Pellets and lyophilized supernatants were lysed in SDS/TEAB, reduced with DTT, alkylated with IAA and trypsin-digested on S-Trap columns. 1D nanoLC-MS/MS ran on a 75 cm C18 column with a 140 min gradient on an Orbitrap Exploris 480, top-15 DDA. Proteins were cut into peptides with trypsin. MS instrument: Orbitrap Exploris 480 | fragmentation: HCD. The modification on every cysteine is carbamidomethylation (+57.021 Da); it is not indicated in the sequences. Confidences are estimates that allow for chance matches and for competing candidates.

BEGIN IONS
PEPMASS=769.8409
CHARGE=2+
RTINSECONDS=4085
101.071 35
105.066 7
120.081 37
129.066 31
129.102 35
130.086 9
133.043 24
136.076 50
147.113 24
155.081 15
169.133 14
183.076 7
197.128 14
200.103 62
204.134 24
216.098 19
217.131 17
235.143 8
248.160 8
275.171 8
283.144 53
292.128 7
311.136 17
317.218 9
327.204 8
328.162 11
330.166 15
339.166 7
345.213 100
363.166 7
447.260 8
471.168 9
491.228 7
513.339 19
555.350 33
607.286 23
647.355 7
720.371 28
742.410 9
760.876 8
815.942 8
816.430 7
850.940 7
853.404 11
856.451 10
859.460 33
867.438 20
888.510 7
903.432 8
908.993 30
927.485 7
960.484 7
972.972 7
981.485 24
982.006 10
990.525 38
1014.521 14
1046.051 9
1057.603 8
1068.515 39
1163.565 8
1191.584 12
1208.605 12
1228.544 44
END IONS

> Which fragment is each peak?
{"F immonium": 120.081, "y1-H2O": 129.102, "y1-NH3": 130.086, "C(cam) immonium": 133.043, "Y immonium": 136.076, "y1": 147.113, "int AGA": 200.103, "y3": 275.171, "a2": 283.144, "b2": 311.136, "y5": 447.260, "b3": 471.168, "y6": 607.286, "y7": 720.371, "y8": 867.438, "y9": 981.485, "y10": 1068.515, "y11": 1228.544}

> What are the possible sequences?
- FYCSNFLCTAGAK, probability 0.99
Probable co-eluting peptide: SQAEKVGDNYDKIEQVASVSANNDPVIGK [z=4] - y2 204.134, b2 216.098, y3 317.218, y5 513.339, y7 742.410, y8 856.451, y9 927.485, y10 1014.521